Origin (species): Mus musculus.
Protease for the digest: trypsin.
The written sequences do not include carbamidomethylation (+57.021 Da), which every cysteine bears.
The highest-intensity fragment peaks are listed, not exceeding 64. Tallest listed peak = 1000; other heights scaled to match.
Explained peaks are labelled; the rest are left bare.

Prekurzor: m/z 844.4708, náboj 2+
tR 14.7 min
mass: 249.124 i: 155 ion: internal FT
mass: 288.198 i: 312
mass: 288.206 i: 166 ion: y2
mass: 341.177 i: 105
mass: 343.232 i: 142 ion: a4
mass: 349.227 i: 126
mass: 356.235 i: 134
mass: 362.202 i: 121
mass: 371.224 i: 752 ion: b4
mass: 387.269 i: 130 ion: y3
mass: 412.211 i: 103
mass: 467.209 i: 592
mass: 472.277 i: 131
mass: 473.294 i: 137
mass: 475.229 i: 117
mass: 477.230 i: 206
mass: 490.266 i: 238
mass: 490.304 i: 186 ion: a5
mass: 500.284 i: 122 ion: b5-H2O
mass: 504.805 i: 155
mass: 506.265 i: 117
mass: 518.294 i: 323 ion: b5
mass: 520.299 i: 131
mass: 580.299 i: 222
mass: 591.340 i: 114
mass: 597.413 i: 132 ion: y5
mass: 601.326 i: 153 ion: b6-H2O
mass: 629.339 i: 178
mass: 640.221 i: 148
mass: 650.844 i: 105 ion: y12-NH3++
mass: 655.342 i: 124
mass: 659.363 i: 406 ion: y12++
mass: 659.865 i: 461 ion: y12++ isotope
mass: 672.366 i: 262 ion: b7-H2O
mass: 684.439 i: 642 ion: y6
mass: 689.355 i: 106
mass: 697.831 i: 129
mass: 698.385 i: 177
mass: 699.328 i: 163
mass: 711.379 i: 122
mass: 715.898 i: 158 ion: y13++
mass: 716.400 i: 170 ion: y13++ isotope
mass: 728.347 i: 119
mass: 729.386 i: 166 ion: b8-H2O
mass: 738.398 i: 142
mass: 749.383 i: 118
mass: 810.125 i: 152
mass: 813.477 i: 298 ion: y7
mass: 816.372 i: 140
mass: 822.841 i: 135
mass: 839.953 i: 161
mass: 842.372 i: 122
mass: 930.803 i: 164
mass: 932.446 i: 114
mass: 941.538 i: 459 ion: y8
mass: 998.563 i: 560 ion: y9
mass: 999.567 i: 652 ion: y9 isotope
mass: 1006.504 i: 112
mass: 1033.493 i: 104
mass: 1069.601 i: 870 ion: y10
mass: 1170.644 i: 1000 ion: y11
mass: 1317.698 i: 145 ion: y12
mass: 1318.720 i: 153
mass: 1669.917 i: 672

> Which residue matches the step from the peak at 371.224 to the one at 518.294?
The step is 147.070; phenylalanine (F) has residue mass 147.068 and matches it.

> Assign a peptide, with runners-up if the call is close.
SVAIFTAGQESPIVLR
Confidence: firm, 99%
Other contenders: none

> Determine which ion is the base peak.
m/z 1170.644 = y11; the last 11 residues (TAGQESPIVLR), charge 1+.

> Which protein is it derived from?
E3 ubiquitin-protein ligase UBR5 (Ubr5, Q80TP3), residues 792 to 807.

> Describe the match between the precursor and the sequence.
The computed m/z is 844.4725; the error is therefore -2.0 ppm.